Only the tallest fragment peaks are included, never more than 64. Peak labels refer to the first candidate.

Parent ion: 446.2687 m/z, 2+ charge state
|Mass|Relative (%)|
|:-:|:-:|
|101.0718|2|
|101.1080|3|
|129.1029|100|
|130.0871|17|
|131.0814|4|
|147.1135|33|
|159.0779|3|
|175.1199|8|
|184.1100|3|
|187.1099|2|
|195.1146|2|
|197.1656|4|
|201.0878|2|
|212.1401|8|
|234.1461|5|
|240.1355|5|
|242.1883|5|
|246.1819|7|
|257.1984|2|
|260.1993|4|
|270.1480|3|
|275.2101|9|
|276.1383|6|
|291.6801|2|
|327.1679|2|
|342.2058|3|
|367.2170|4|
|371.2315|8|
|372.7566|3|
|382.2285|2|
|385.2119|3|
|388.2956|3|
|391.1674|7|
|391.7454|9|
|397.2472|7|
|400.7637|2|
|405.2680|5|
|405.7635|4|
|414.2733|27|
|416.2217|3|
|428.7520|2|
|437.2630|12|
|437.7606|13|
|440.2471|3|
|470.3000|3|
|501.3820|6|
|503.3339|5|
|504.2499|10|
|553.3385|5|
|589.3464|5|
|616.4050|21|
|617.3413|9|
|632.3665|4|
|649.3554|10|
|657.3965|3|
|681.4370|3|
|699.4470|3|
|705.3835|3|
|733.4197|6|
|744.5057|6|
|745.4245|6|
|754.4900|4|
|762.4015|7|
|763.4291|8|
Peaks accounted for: Imm-K at 101.1080; y1-18 at 129.1029; y1-17 at 130.0871; y1 at 147.1135; b2-64 at 212.1401; y2-18 at 257.1984; y2 at 275.2101; b2 at 276.1383; b3-64 at 327.1679; internal-DLL at 342.2058; y6^2 at 372.7566; y3 at 388.2956; b3 at 391.1674; prec-64^2 at 414.2733; prec-18^2 at 437.2630; prec-17^2 at 437.7606; internal-KDLL at 470.3000; y4 at 501.3820; b4 at 504.2499; b5-64 at 553.3385; a5 at 589.3464; y5 at 616.4050; b5 at 617.3413; b6-64 at 681.4370; y6 at 744.5057; b6 at 745.4245
Top candidate: M(+15.99)KDLLKK 0.90
Theoretical neutral mass: 890.5259 Da
Mass error: -3.4 ppm
Bond coverage: 6 of 6
Protein match: Polyhydroxyalkanoate synthesis regulator (DEACI_0844, A0A8S0WEJ7)
Protein's organism: Acididesulfobacillus acetoxydans
Residues whose order the peaks leave open: none

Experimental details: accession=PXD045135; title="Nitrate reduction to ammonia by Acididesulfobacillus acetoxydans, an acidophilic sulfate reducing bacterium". This one is from Acididesulfobacillus acetoxydans. Recorded for this sample: strain: DSM 29876; material: cells; medium: anoxic basal medium with glycerol and yeast extract; time: mid-exponential phase; treatment: sulfate as electron acceptor (20 mM sulfate). Proteins were digested with trypsin. Instrument: Orbitrap Exploris 480, HCD.